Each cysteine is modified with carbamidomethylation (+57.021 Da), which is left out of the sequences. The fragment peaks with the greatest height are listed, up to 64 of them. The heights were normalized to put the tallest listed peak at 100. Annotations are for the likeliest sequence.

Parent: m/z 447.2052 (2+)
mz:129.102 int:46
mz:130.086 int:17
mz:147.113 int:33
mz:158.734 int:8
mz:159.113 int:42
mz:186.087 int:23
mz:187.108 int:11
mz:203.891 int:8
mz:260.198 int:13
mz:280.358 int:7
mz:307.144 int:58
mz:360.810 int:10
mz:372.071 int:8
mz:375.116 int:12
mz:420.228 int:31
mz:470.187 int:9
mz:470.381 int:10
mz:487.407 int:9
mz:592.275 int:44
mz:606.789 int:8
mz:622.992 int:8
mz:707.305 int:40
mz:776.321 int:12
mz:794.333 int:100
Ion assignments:
| m/z | ion |
|---|---|
| 129.102 | y1-H2O |
| 130.086 | y1-NH3 |
| 147.113 | y1 |
| 159.113 | a2 |
| 187.108 | b2 |
| 307.144 | y2 |
| 375.116 | SDGD internal |
| 420.228 | y3 |
| 592.275 | y5 |
| 707.305 | y6 |
| 776.321 | y7-H2O |
| 794.333 | y7 |
Hits: {"VSDGDLCK": "99%"}
Mods: only the fixed ones | Theoretical neutral mass: 892.3960 Da | Explained intensity: 79% | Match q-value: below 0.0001 | Source protein: Transcription factor capicua isoform X1 (LOC113499164, A0A7E5W3W3) | Protein's organism: Trichoplusia ni | Neutral mass: 892.396 Da

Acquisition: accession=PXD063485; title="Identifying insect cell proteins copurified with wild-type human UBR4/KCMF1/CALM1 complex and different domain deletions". Sampled organism(s): Trichoplusia ni. Recorded for this sample: strain: High Five cells; material: purified recombinant human UBR4/KCMF1/CALM1 complex with copurified insect proteins; extract: HisTrap affinity and size-exclusion purification. The digesting enzyme was trypsin. Tandem mass spectra were obtained on Orbitrap Exploris 480 by means of HCD fragmentation.